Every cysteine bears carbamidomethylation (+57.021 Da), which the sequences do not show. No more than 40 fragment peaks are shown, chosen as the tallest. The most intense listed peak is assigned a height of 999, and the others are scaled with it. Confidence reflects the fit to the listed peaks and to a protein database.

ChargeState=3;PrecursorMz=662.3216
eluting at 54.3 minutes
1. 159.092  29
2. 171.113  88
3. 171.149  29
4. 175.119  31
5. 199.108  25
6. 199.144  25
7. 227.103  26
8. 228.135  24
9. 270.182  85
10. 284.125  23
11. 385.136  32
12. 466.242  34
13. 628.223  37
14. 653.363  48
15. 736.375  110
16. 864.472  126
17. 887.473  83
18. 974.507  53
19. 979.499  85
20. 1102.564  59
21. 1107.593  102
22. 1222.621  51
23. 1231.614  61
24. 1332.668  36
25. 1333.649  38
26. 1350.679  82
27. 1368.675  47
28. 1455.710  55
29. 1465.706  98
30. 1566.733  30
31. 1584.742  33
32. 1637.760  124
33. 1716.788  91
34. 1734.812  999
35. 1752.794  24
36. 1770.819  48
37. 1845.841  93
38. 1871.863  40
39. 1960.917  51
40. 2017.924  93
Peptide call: ITWESHEQSPHTLTYR
Confidence: confident
Modifications: none; Chemical formula: C88H129N25O28; Theoretical neutral mass: 1983.9439 Da; Error: -0.5 ppm; Share of listed intensity explained: 19%; Bonds covered: 11 of 15; Precursor neutral mass: 1983.943 Da; Residues the ladder does not order: P10-H11, T12-Y15
Fragment assignments: y1 at 175.119, y5 at 653.363, y7 at 887.473, y8 at 974.507, y9 at 1102.564, y10 at 1231.614, y11 at 1368.675, y12 at 1455.710, y13 at 1584.742, y14 at 1770.819, y15 at 1871.863, y13-H2O at 1566.733, imm(W) at 159.092

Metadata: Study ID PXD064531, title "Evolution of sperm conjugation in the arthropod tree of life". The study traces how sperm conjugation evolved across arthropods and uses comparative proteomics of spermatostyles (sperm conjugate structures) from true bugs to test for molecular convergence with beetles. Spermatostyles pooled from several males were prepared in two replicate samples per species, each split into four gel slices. Proteolysis: trypsin. Note that the instrument was Orbitrap Fusion Lumos.